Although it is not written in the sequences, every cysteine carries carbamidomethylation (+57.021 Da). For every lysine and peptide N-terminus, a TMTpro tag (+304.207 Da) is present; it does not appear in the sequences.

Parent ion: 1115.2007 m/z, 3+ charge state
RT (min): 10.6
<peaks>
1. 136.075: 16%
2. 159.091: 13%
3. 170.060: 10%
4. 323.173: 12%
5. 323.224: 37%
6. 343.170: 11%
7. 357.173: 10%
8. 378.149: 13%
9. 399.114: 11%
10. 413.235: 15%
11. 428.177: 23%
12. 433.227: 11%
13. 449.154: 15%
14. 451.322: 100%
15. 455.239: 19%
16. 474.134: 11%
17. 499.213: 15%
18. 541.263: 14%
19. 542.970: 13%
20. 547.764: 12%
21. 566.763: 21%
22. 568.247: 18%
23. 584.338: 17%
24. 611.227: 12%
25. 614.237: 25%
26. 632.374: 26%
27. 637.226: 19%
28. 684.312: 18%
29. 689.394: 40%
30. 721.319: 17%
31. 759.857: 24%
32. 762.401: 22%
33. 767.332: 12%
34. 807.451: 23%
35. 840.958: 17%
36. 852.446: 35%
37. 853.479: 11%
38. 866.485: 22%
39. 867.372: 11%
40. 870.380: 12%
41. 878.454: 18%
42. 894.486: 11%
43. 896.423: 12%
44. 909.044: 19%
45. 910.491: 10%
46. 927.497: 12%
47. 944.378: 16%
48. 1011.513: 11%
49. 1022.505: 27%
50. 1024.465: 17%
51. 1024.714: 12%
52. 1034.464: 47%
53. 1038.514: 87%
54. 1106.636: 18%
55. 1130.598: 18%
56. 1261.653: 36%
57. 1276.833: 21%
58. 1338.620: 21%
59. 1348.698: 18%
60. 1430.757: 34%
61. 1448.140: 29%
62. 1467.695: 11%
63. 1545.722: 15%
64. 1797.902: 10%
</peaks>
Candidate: GGNVGYGEPSDQADVVMSM[Oxidation]TTDDFVK (less likely, 35%); else GGNVGYGEPSDQADVVM[Oxidation]SMTTDDFVK (less likely, 25%)
The peaks do not settle the modification site.
Identified fragments (top candidate): {"Y immonium": 136.075, "internal PSDQ": 428.177, "y1": 451.322, "internal PSDQA": 499.213, "b4": 632.374, "b5": 689.394, "b6": 852.446, "y5-NH3": 910.491, "y5": 927.497, "y6-NH3": 1011.513, "b8": 1038.514}

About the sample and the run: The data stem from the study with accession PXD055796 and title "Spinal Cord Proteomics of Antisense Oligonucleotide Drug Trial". Taxon: Homo sapiens. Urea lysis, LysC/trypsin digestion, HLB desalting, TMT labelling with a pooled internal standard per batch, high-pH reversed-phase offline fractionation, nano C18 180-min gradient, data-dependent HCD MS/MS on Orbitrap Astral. Sample details: run type: fraction series; material: spinal cord tissue; extract: high-pH reversed-phase peptide fraction; fraction: 57. Cleavage enzyme: trypsin. These are HCD spectra acquired on Orbitrap Astral.